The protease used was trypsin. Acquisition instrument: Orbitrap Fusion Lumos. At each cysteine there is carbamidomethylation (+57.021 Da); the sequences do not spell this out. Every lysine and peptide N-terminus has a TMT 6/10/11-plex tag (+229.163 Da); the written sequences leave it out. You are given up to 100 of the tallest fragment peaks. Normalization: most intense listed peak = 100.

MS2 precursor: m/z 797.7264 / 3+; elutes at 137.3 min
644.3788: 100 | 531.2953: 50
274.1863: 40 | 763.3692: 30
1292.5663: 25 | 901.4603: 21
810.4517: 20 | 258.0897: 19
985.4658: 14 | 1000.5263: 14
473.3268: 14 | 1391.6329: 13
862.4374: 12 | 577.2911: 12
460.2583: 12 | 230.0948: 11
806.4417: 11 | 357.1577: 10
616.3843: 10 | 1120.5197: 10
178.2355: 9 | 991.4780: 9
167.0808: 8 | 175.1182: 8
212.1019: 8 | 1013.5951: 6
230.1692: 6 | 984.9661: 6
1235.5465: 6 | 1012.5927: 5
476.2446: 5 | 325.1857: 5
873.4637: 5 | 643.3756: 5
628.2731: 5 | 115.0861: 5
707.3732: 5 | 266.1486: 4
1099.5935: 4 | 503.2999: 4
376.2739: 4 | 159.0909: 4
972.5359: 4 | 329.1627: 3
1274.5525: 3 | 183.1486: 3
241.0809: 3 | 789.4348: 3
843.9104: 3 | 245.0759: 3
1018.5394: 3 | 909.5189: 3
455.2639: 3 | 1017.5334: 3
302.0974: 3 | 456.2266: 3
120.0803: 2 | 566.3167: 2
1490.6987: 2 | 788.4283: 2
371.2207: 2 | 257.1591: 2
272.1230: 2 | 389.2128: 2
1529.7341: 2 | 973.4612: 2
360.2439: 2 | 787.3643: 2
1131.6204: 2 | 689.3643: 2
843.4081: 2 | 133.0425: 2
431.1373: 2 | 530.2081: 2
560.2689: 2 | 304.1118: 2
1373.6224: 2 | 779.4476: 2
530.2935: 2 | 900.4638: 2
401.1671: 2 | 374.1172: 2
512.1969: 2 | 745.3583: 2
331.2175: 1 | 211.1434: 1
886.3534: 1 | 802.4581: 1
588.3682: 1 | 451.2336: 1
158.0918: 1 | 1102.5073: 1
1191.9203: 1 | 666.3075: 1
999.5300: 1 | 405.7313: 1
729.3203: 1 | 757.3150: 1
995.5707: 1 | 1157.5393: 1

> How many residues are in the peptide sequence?
19 residues long.

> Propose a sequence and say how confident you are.
TEAIPCVVGDEEVWTSDVR 99%

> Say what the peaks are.
644.3788  b_4
531.2953  b_3
274.1863  y_2
763.3692  y_6
1292.5663  y_11
901.4603  b_6
258.0897  PC internal
1000.5263  b_7
1391.6329  y_12
862.4374  y_7
577.2911  y_5
460.2583  b_2
230.0948  PC-28 internal
357.1577  PCV internal
616.3843  a_4
1120.5197  y_9
991.4780  y_8
175.1182  y_1
230.1692  intact tag
1235.5465  y_10
476.2446  y_4
873.4637  a_6
628.2731  PCVVGD internal
1099.5935  b_8
503.2999  a_3
159.0909  imm W
972.5359  a_7
1274.5525  y_11-18
183.1486  IP-28 internal
245.0759  DE internal
302.0974  GDE internal
456.2266  PCVV internal
1490.6987  y_13
257.1591  y_2-17
272.1230  VGD internal
389.2128  y_3
1529.7341  b_12
973.4612  y_8-18
133.0425  imm C(cam)
431.1373  GDEE internal
560.2689  y_5-17
304.1118  TSD internal
1373.6224  y_12-18
401.1671  VGDE internal
374.1172  DEE internal
745.3583  y_6-18
331.2175  b_1
211.1434  IP internal
158.0918  y_1-17
1102.5073  y_9-18

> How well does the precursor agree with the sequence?
We calculate m/z 797.7282, so the error is -2.2 ppm.